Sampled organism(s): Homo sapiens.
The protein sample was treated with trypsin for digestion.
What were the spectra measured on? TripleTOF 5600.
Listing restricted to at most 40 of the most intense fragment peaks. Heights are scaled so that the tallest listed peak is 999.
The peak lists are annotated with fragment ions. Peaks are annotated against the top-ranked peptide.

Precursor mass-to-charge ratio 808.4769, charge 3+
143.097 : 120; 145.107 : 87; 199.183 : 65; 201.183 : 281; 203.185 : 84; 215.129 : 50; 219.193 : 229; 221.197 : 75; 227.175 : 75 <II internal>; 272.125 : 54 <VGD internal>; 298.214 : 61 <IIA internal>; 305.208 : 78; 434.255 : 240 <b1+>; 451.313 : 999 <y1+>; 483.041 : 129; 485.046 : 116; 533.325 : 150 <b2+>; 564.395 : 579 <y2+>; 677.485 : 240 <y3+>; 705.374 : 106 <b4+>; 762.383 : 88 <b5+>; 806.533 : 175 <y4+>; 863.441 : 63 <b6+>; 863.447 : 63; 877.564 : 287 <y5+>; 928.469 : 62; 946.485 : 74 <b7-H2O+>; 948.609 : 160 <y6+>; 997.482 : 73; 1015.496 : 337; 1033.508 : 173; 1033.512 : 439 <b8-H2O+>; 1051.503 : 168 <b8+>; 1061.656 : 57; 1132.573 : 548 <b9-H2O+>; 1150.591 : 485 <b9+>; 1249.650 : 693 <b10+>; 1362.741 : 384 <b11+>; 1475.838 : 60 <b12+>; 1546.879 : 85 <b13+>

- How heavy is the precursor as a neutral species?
  2422.409 Da, which is the difference m/z − 1.00728 multiplied by 3.

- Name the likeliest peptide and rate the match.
  1) [+304.2054]-EVGDGTTSVVIIAAELLK[+304.2054] [confident]

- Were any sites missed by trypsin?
  Count: 0.

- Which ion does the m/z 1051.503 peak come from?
  m/z 1051.503 is b8+: the first 8 residues (EVGDGTTS), charge 1+.